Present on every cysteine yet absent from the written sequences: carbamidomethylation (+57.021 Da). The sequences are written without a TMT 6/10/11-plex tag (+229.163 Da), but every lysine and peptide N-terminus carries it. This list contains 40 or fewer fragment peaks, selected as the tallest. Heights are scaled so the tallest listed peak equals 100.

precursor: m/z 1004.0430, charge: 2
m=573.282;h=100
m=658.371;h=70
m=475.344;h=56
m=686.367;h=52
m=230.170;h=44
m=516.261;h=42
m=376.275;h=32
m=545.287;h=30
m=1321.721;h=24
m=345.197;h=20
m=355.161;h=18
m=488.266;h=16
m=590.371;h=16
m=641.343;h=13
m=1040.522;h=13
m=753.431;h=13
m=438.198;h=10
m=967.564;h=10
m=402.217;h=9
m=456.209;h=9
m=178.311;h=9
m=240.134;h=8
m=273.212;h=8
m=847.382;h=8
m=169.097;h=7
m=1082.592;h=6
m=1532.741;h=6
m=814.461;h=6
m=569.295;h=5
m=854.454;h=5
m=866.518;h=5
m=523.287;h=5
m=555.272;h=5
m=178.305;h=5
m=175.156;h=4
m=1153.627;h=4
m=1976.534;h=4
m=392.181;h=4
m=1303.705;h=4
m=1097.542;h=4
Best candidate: DGNGIPAADTLYDVK (confidence 0.99)
Formula: C83[13C]8H145N19[15N]2O29 | Theoretical neutral mass: 2006.0726 Da | Error: -0.6 ppm | Cleavages seen: 13 of 14 | Protein: Sucrase-isomaltase, intestinal (Sis, F8VQM5) | Residues: 169-183 | Observed mass: 2006.071 Da | Order taken from the database: P6-A7
Explained peaks:
m=573.282;h=100 = b4
m=658.371;h=70 = a5
m=475.344;h=56 = y2
m=686.367;h=52 = b5
m=230.170;h=44 = cleaved tag
m=516.261;h=42 = b3
m=376.275;h=32 = y1
m=545.287;h=30 = a4
m=1321.721;h=24 = y10
m=345.197;h=20 = b1
m=355.161;h=18 = internal PAAD
m=488.266;h=16 = a3
m=590.371;h=16 = y3
m=641.343;h=13 = n/a
m=1040.522;h=13 = b9
m=753.431;h=13 = y4
m=438.198;h=10 = n/a
m=967.564;h=10 = y6
m=402.217;h=9 = b2
m=456.209;h=9 = internal PAADT
m=178.311;h=9 = n/a
m=240.134;h=8 = internal PAA
m=273.212;h=8 = n/a
m=847.382;h=8 = n/a
m=169.097;h=7 = internal PA
m=1082.592;h=6 = y7
m=1532.741;h=6 = b13
m=814.461;h=6 = n/a
m=569.295;h=5 = internal PAADTL
m=854.454;h=5 = b7
m=866.518;h=5 = y5
m=523.287;h=5 = n/a
m=555.272;h=5 = b4-H2O
m=178.305;h=5 = n/a
m=175.156;h=4 = n/a
m=1153.627;h=4 = y8
m=1976.534;h=4 = n/a
m=392.181;h=4 = internal LYD
m=1303.705;h=4 = y10-H2O
m=1097.542;h=4 = n/a

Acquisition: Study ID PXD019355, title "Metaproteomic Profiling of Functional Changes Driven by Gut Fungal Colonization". Species: Mus musculus. Experimental condition: material: jejunal tissue. Digestion was done with trypsin. Instrument and fragmentation method: Orbitrap Fusion Lumos, HCD.